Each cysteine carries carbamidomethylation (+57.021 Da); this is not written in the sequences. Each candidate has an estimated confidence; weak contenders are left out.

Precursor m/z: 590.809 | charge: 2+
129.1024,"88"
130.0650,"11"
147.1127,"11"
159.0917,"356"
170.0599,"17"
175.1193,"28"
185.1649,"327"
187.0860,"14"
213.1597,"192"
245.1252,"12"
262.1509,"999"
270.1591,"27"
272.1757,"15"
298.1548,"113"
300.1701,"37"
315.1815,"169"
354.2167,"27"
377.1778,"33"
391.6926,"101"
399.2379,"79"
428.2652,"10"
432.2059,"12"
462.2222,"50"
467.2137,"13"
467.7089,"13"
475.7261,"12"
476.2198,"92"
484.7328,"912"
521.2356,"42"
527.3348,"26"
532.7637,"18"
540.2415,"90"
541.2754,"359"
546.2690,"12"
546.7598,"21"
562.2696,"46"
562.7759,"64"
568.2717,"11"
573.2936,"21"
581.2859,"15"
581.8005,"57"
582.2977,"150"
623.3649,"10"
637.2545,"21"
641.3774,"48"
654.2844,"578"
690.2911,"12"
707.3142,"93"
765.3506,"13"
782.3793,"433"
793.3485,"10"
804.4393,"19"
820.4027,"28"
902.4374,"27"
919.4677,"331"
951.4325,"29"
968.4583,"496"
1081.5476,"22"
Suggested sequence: VLWKNYDSR (near certain)
Mods: none
Calculated monoisotopic mass: 1179.6037 Da
Share of listed intensity explained: 89%
Bonds covered: 8 of 8
Precursor neutral mass: 1179.603 Da
Order not fixed by the main ion series: none
Peak labels:
159.0917  Imm-W
175.1193  y1
185.1649  a2
213.1597  b2
245.1252  y2-17
262.1509  y2
272.1757  int(LW-28)
300.1701  int(LW)
315.1815  int(WK)
377.1778  y3
391.6926  y6(2+)
399.2379  b3
428.2652  int(LWK)
475.7261  y7-18(2+)
476.2198  y7-17(2+)
484.7328  y7(2+)
521.2356  int(KNYD)
527.3348  b4
532.7637  y8-17(2+)
540.2415  y4
541.2754  y8(2+)
581.8005  precursor-18(2+)
582.2977  precursor-17(2+)
623.3649  b5-18
637.2545  y5-17
641.3774  b5
654.2844  y5
765.3506  y6-17
782.3793  y6
804.4393  b6
902.4374  b7-17
919.4677  b7
951.4325  y7-17
968.4583  y7
1081.5476  y8

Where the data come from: Fragmentation mode: HCD. Sample: chemically synthesised peptides.